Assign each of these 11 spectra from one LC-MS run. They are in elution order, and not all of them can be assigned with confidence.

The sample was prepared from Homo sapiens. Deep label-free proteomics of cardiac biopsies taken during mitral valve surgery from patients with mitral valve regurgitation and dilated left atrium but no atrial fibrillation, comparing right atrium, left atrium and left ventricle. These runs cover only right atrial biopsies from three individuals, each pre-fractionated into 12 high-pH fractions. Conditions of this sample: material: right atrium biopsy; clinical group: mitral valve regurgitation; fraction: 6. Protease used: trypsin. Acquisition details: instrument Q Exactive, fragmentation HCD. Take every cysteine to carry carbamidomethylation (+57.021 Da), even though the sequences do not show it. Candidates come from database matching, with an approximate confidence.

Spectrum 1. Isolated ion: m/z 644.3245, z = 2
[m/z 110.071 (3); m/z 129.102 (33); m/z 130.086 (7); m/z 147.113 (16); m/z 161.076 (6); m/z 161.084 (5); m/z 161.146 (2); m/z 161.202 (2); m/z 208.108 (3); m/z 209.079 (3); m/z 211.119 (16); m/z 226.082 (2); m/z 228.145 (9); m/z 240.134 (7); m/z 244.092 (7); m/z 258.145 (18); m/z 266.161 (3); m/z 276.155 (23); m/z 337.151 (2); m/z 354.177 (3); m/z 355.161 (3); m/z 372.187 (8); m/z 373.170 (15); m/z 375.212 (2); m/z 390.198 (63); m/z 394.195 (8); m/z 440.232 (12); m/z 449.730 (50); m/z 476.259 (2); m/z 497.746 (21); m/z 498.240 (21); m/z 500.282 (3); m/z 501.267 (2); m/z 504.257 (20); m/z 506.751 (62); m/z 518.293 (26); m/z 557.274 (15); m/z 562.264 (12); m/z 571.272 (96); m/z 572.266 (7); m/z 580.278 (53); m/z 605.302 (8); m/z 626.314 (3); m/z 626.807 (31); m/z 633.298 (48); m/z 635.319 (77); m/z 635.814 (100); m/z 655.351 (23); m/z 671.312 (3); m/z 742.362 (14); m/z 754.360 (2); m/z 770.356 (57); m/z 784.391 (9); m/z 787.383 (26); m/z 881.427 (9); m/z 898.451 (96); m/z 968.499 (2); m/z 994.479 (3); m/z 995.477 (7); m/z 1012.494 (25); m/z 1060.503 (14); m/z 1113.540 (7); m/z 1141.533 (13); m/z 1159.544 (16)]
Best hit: ARFEEHKNEK 99%
Formula: C55H86N18O18
Observed mass: 1286.634 Da
Residues whose order the peaks leave open: A1-R2
Assignments: 110.071 Imm-H | 129.102 y1-H2O+ | 130.086 y1-NH3+ | 147.113 y1+ | 211.119 b2-NH3+ | 226.082 int(NE-H2O) | 228.145 b2+ | 244.092 int(NE) | 258.145 y2-H2O+ | 266.161 int(HK) | 276.155 y2+ | 372.187 y3-H2O+ | 373.170 y3-NH3+ | 375.212 b3+ | 390.198 y3+ | 449.730 b7++ | 476.259 a4+ | 497.746 b8-H2O++ | 498.240 b8-NH3++ | 500.282 y4-H2O+ | 501.267 y4-NH3+ | 504.257 b4+ | 506.751 b8++ | 518.293 y4+ | 562.264 b9-H2O++ | 571.272 b9++ | 605.302 a5+ | 633.298 b5+ | 635.319 parent-H2O++ | 635.814 parent-NH3++ | 655.351 y5+ | 742.362 a6+ | 770.356 b6+ | 784.391 y6+ | 881.427 b7-NH3+ | 898.451 b7+ | 994.479 b8-H2O+ | 995.477 b8-NH3+ | 1012.494 b8+ | 1060.503 y8+ | 1113.540 a9+ | 1141.533 b9+

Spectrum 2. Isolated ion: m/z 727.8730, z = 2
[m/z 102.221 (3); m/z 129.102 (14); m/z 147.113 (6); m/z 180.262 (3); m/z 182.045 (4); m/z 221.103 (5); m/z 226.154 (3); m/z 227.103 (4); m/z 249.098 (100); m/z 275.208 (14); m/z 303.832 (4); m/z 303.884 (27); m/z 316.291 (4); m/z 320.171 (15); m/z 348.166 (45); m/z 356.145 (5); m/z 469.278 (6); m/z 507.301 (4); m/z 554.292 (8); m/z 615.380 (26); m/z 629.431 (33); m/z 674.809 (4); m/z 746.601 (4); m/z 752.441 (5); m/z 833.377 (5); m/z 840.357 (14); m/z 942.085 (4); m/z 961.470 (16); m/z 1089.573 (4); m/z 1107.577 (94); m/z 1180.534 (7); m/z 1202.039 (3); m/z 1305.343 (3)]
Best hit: (-17.03)-QHVPEEHPKDKK 99%
Formula: C64H99N19O20
Observed mass: 1453.731 Da
Residues whose order the peaks leave open: Q1-H2, P4-E6, P8-D10
Assignments: 129.102 y1-H2O+ | 147.113 y1+ | 221.103 a2+ | 226.154 int(PK) | 227.103 int(PE) | 249.098 b2+ | 275.208 y2+ | 320.171 a3+ | 348.166 b3+ | 356.145 int(PEE) | 469.278 int(PKDK) | 554.292 y9++ | 615.380 y5+ | 752.441 y6+ | 840.357 b7+ | 1089.573 y9-H2O+ | 1107.577 y9+ | 1180.534 b10+

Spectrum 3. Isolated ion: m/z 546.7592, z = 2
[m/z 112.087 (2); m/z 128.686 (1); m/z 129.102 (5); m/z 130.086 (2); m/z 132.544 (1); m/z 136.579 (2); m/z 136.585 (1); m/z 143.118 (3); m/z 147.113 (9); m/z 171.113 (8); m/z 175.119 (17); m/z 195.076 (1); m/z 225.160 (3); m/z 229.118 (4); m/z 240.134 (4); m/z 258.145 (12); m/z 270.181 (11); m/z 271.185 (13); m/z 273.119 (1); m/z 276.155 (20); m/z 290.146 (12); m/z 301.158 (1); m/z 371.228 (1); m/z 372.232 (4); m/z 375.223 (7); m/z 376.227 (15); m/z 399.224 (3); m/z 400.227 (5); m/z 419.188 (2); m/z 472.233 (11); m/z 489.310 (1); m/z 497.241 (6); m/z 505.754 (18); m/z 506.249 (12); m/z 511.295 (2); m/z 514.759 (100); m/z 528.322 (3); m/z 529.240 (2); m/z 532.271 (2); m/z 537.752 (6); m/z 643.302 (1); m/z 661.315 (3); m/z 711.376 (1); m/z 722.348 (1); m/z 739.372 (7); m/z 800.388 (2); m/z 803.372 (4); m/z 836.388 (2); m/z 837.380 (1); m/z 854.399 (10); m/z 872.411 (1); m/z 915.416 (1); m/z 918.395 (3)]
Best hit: QM(+15.99)RELEDR 90%
Formula: C42H73N15O17S
Observed mass: 1091.504 Da
Residues whose order the peaks leave open: Q1-R3
Assignments: 112.087 Imm-R-NH3 | 175.119 y1+ | 273.119 y2-NH3+ | 290.146 y2+ | 419.188 y3+ | 514.759 parent-CH4SO++ | 532.271 y4+ | 537.752 parent-H2O++ | 643.302 y5-H2O+ | 661.315 y5+ | 739.372 b6-CH4SO+ | 800.388 y6-NH3+ | 803.372 b6+ | 854.399 b7-CH4SO+ | 918.395 b7+

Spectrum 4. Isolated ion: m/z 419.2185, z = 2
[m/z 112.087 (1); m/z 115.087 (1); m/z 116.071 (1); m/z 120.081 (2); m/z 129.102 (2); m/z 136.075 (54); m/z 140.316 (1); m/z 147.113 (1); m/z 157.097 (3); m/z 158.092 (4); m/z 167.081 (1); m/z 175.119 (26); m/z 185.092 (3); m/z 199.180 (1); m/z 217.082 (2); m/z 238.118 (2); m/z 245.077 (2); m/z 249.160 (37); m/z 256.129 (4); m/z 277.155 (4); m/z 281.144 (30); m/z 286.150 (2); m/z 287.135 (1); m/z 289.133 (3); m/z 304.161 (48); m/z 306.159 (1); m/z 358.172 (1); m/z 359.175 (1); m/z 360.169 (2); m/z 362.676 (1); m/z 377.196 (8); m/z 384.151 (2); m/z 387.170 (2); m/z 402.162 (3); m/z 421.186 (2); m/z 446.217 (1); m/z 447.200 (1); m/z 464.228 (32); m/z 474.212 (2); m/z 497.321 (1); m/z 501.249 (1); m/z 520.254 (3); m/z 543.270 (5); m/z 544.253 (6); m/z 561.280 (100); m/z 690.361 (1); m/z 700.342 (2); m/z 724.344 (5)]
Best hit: IYPSAMR 99%
Formula: C37H60N10O10S
Observed mass: 836.422 Da
Residues whose order the peaks leave open: none
Assignments: 112.087 Imm-R-NH3 | 136.075 Imm-Y | 157.097 int(PS-CO) | 158.092 y1-NH3+ | 167.081 int(PS-H2O) | 175.119 y1+ | 185.092 int(PS) | 238.118 int(PSA-H2O) | 249.160 a2+ | 256.129 int(PSA) | 277.155 b2+ | 281.144 y5++ | 289.133 y2-NH3+ | 306.159 y2+ | 360.169 y3-NH3+ | 362.676 y6++ | 377.196 y3+ | 387.170 int(PSAM) | 446.217 y4-H2O+ | 447.200 y4-NH3+ | 464.228 y4+ | 543.270 y5-H2O+ | 544.253 y5-NH3+ | 561.280 y5+ | 724.344 y6+

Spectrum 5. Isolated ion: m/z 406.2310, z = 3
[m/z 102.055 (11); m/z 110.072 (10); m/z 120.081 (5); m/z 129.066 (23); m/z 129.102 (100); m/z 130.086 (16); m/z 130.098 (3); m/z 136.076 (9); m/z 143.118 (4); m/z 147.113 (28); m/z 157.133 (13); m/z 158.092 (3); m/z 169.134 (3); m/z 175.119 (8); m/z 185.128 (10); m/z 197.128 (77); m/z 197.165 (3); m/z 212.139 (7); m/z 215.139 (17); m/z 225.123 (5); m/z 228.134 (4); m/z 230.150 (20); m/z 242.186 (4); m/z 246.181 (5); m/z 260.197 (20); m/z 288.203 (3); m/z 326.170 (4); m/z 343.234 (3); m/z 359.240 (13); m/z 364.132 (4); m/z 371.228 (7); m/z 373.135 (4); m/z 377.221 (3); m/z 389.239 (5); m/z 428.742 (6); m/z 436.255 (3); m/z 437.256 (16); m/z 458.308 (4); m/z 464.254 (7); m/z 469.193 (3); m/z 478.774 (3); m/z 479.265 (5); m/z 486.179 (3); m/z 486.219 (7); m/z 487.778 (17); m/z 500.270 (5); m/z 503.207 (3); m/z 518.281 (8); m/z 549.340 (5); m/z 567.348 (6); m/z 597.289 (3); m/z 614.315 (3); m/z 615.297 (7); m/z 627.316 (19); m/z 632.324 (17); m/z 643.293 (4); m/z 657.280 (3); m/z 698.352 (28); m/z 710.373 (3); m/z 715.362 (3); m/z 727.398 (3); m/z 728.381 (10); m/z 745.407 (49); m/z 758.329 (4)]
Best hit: EITKLNEELK 99%
Formula: C53H93N13O19
Observed mass: 1215.671 Da
Residues whose order the peaks leave open: E1-I2
Assignments: 102.055 a1+ | 129.102 y1-H2O+ | 130.086 y1-NH3+ | 147.113 y1+ | 215.139 a2+ | 225.123 b2-H2O+ | 242.186 y2-H2O+ | 260.197 y2+ | 326.170 b3-H2O+ | 343.234 int(ITK) | 371.228 y3-H2O+ | 373.135 int(NEE) | 389.239 y3+ | 428.742 y7-NH3++ | 437.256 y7++ | 478.774 y8-H2O++ | 479.265 y8-NH3++ | 486.219 int(LNEE) | 487.778 y8++ | 500.270 y4-H2O+ | 518.281 y4+ | 567.348 b5-H2O+ | 614.315 y5-H2O+ | 615.297 y5-NH3+ | 632.324 y5+ | 727.398 y6-H2O+ | 728.381 y6-NH3+ | 745.407 y6+

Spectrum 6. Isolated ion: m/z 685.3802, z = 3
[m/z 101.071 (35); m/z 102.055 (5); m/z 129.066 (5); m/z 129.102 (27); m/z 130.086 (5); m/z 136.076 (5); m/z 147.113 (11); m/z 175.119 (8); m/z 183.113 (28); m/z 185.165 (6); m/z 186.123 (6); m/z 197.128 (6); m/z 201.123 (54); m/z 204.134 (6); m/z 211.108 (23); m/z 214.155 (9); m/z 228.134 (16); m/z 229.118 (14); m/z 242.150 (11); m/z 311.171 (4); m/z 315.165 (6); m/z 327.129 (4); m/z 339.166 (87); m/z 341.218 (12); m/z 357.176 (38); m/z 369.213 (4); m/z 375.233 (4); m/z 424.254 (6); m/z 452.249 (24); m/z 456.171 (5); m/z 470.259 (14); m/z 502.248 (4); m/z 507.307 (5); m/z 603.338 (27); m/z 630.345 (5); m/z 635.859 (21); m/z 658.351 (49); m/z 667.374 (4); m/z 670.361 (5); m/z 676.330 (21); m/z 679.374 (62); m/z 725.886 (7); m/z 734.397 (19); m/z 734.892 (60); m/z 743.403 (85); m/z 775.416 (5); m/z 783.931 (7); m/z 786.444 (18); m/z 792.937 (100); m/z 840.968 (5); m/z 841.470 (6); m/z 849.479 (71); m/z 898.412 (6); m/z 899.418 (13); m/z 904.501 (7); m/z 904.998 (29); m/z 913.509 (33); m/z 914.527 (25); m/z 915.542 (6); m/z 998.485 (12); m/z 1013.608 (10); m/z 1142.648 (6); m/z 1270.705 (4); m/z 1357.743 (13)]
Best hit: none found
Observed mass: 2053.119 Da

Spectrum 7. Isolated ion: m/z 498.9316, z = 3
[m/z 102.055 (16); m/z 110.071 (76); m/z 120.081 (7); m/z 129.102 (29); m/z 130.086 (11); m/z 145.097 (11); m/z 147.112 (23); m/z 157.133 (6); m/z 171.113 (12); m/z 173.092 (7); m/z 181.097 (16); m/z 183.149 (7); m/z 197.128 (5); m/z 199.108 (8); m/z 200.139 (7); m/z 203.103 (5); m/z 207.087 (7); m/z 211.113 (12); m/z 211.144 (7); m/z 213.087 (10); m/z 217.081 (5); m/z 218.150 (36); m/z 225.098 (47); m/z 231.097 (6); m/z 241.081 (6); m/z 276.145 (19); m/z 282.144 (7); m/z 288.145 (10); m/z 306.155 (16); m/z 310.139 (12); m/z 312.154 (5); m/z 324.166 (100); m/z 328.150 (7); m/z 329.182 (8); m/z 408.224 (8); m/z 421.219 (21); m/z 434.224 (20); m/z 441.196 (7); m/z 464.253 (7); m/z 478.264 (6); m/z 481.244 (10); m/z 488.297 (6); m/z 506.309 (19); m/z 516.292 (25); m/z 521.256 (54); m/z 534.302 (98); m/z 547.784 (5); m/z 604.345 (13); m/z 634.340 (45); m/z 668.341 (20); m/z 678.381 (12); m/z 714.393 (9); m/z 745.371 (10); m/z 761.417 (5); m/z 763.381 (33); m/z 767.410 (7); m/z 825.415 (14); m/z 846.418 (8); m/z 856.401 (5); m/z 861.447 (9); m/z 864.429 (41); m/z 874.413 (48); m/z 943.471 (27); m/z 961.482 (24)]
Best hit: HSVPLPTELSSEAK 99%
Formula: C65H107N17O23
Observed mass: 1493.773 Da
Residues whose order the peaks leave open: H1-S2, S11-E12
Assignments: 102.055 Imm-E | 110.071 Imm-H | 129.102 y1-H2O+ | 130.086 y1-NH3+ | 147.112 y1+ | 171.113 int(PT-CO) | 181.097 int(PT-H2O) | 183.149 int(PL-CO) | 197.128 int(VP) | 199.108 int(PT) | 200.139 y2-H2O+ | 203.103 int(TE-CO) | 207.087 b2-H2O+ | 211.113 b4++ | 211.144 int(PL) | 213.087 int(TE-H2O) | 217.081 int(SE) | 218.150 y2+ | 225.098 b2+ | 231.097 int(TE) | 306.155 b3-H2O+ | 310.139 int(PTE-H2O) | 324.166 b3+ | 328.150 int(PTE) | 329.182 y3-H2O+ | 421.219 b4+ | 434.224 y4+ | 481.244 y9++ | 506.309 a5+ | 516.292 b5-H2O+ | 521.256 y5+ | 534.302 b5+ | 634.340 y6+ | 714.393 b7-H2O+ | 745.371 y7-H2O+ | 763.381 y7+ | 846.418 y8-H2O+ | 861.447 b8+ | 864.429 y8+ | 943.471 y9-H2O+ | 961.482 y9+

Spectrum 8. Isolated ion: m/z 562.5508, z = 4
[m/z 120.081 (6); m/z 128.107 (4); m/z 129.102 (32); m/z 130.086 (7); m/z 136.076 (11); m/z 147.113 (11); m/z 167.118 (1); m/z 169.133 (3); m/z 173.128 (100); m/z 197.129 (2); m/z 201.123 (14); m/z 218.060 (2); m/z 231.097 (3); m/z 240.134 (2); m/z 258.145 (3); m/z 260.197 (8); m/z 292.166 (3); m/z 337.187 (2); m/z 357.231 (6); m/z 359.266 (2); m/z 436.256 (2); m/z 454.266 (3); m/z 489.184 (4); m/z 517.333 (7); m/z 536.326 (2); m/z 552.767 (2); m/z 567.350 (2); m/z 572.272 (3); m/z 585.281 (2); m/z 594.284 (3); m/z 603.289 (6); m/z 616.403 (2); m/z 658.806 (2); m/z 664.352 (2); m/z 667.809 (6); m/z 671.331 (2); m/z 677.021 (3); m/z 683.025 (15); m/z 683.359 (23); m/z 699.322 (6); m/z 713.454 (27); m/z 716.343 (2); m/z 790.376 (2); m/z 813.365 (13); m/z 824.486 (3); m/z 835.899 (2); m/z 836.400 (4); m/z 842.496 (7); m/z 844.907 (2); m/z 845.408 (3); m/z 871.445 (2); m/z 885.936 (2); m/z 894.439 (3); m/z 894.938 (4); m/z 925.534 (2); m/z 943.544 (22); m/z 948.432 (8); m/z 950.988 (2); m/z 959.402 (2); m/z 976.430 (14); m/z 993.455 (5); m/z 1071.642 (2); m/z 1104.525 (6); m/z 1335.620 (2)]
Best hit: SLGCDRPINYKTEPVGTVLK 99%
Formula: C98H163N27O31S
Observed mass: 2246.174 Da
Residues whose order the peaks leave open: S1-L2, C4-Y10
Assignments: 129.102 y1-H2O+ | 130.086 y1-NH3+ | 136.076 Imm-Y | 147.113 y1+ | 169.133 int(PV-CO) | 173.128 a2+ | 197.129 int(PV) | 201.123 b2+ | 218.060 int(GC) | 231.097 int(TE) | 240.134 b3-H2O+ | 258.145 b3+ | 260.197 y2+ | 292.166 int(YK) | 357.231 y7++ | 359.266 y3+ | 454.266 int(PVGTV) | 489.184 int(GCDR) | 517.333 y5+ | 536.326 y10++ | 567.350 int(PVGTVL) | 616.403 y6+ | 683.025 y18+++ | 683.359 y18+++ isotope | 713.454 y7+ | 824.486 y8-H2O+ | 842.496 y8+ | 894.439 b16++ | 894.938 b16++ isotope | 925.534 y9-H2O+ | 943.544 y9+ | 1071.642 y10+

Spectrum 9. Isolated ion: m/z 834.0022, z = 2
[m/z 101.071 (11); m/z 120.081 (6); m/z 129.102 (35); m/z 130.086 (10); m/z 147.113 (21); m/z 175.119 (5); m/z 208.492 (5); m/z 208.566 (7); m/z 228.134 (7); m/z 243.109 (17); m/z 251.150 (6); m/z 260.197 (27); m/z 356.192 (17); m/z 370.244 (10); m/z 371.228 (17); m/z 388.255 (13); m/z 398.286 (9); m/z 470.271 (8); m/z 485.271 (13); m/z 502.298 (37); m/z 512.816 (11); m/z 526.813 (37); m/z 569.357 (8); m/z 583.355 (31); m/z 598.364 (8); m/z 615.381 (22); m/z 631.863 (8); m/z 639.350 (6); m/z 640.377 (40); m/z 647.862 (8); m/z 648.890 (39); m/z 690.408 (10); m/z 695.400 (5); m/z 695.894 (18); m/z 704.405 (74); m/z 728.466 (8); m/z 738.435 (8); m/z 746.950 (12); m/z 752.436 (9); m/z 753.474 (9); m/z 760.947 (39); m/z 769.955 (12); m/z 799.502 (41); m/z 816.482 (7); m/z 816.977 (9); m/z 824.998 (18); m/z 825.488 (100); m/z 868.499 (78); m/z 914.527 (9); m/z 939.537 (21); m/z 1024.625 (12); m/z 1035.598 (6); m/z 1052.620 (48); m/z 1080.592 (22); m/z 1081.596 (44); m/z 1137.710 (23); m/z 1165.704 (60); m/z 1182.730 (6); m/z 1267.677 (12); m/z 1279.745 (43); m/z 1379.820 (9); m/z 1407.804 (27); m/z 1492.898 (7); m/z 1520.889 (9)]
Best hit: KLRQNLDALLNQLK 99%
Formula: C73H131N23O21
Observed mass: 1665.990 Da
Residues whose order the peaks leave open: L2-R3, Q4-L6
Assignments: 101.071 Imm-Q | 129.102 y1-H2O+ | 130.086 y1-NH3+ | 147.113 y1+ | 228.134 int(NL) | 243.109 int(QN) | 260.197 y2+ | 356.192 int(QNL) | 370.244 y3-H2O+ | 371.228 y3-NH3+ | 388.255 y3+ | 398.286 b3+ | 470.271 b8++ | 485.271 y4-NH3+ | 502.298 y4+ | 526.813 b9++ | 583.355 b10++ | 615.381 y5+ | 631.863 b11-NH3++ | 695.400 b12-H2O++ | 695.894 b12-NH3++ | 704.405 b12++ | 728.466 y6+ | 752.436 b13-NH3++ | 753.474 b6+ | 760.947 b13++ | 769.955 y13++ | 799.502 y7+ | 824.998 parent-H2O++ | 825.488 parent-NH3++ | 868.499 b7+ | 914.527 y8+ | 939.537 b8+ | 1024.625 a9+ | 1035.598 b9-NH3+ | 1052.620 b9+ | 1137.710 a10+ | 1165.704 b10+ | 1279.745 b11+ | 1407.804 b12+ | 1492.898 a13+ | 1520.889 b13+

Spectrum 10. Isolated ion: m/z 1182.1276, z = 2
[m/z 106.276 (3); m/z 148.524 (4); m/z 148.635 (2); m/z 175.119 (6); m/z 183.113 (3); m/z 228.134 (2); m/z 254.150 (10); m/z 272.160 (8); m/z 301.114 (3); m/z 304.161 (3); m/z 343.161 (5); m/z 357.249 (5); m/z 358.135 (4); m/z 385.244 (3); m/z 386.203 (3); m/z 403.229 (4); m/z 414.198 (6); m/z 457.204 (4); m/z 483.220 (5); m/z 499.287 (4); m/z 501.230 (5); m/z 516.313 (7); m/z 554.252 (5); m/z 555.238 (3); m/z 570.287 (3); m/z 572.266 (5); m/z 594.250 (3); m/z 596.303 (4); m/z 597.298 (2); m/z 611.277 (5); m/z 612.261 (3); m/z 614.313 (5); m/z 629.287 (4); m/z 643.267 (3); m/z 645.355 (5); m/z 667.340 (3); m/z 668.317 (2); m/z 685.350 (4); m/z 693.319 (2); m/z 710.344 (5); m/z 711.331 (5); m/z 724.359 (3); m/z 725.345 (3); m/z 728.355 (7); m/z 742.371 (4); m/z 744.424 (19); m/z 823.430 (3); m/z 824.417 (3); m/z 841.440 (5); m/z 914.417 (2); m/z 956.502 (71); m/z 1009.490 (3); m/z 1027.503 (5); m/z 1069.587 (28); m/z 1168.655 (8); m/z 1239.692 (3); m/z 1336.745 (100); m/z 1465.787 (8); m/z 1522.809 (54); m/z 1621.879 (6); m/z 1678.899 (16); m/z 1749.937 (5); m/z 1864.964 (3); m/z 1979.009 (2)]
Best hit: ISAINDAGVGEPAVIPDVEIVER 99%
Formula: C103H171N27O36
Observed mass: 2362.241 Da
Residues whose order the peaks leave open: I1-A3, P16-D17
Assignments: 175.119 y1+ | 183.113 b2-H2O+ | 228.134 int(IN) | 254.150 b3-H2O+ | 272.160 b3+ | 301.114 int(NDA) | 304.161 y2+ | 343.161 int(IND) | 357.249 a4+ | 358.135 int(NDAG) | 385.244 b4+ | 386.203 y3-NH3+ | 403.229 y3+ | 414.198 int(AIND) | 499.287 b5+ | 516.313 y4+ | 596.303 b6-H2O+ | 614.313 b6+ | 645.355 y5+ | 667.340 b7-H2O+ | 668.317 b7-NH3+ | 685.350 b7+ | 724.359 b8-H2O+ | 725.345 b8-NH3+ | 742.371 b8+ | 744.424 y6+ | 823.430 b9-H2O+ | 824.417 b9-NH3+ | 841.440 b9+ | 956.502 y8+ | 1009.490 b11-H2O+ | 1027.503 b11+ | 1069.587 y9+ | 1168.655 y10+ | 1239.692 y11+ | 1336.745 y12+ | 1465.787 y13+ | 1522.809 y14+ | 1621.879 y15+ | 1678.899 y16+ | 1749.937 y17+ | 1864.964 y18+ | 1979.009 y19+

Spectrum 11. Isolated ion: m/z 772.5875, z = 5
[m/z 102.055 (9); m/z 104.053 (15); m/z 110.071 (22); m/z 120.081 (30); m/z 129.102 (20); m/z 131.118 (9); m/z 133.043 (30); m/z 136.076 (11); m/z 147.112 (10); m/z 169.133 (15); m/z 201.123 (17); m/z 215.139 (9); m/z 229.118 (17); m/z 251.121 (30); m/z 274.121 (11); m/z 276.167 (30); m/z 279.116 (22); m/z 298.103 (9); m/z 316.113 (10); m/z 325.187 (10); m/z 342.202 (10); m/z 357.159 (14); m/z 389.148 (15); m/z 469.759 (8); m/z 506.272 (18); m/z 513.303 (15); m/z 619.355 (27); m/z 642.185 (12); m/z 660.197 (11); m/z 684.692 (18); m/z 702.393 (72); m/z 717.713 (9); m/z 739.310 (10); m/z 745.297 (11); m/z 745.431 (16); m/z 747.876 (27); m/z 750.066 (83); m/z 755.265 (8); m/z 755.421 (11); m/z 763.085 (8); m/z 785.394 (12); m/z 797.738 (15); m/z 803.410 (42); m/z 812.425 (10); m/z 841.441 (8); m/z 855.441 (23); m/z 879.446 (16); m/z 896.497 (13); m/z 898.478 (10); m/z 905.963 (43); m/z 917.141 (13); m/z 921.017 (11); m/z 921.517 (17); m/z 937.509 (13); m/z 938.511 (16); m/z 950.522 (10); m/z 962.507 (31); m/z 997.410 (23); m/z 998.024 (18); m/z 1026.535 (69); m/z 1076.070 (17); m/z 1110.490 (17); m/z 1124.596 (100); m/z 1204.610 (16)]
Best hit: MFMSELSGNIIDICPVGALTSKPYAFTARPWETR 90%
Formula: C173H268N44O50S3
Observed mass: 3857.901 Da
Residues whose order the peaks leave open: M1-F2, M3-L6, S7-N9, D12-I13, S21-K22, P23-E32, T33-R34
Assignments: 102.055 Imm-E | 104.053 Imm-M | 120.081 Imm-F | 133.043 Imm-C(cam) | 136.076 Imm-Y | 201.123 int(LS) | 215.139 int(LT) | 229.118 int(ID) | 251.121 a2+ | 274.121 int(IC) | 276.167 y2+ | 279.116 b2+ | 325.187 int(PVGA) | 342.202 int(IID) | 357.159 int(CPV) | 389.148 int(DIC) | 684.692 y18+++ | 717.713 y19+++ | 739.310 b6+ | 747.876 y12++ | 750.066 y20+++ | 803.410 y21+++ | 855.441 y14++ | 879.446 y23+++ | 905.963 y15++ | 917.141 y24+++ | 962.507 y16++ | 997.410 b9+ | 998.024 y17++ | 1026.535 y18++ | 1076.070 y19++ | 1110.490 b10+ | 1124.596 y20++ | 1204.610 y21++